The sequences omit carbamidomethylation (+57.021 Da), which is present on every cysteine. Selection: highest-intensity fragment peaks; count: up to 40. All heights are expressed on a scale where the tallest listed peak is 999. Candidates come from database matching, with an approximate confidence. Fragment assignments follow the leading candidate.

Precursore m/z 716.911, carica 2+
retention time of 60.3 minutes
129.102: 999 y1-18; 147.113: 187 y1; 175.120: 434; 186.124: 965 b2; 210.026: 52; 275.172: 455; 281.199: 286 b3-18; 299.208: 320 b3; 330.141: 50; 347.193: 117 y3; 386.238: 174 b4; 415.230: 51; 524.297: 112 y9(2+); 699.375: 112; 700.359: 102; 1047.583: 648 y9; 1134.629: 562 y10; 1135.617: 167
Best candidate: GKISPTNKFIAEK
Posterior probability: 90%
Mods: none
Elemental formula: C65H109N17O19
Matched intensity: 75%
Cleavages seen: 5 of 12
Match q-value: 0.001
From protein: Glutamylpolyamine synthetase (spuB, Q88CJ7)
Residues: 33-45
Residues the ladder does not order: G1-K2, P5-I10, A11-E12

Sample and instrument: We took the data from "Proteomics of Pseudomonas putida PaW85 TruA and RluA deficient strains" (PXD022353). The sample originates from Pseudomonas putida KT2440. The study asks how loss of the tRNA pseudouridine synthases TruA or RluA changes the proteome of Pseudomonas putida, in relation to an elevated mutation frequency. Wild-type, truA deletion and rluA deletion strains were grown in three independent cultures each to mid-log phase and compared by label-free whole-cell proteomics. The sample: strain: PaW85 (KT2440 isogenic); material: whole cells; genotype: truA deletion; medium: M9 glucose + casamino acids; time: mid-log phase. Cleavage enzyme: trypsin. Instrument for these spectra: LTQ Orbitrap XL.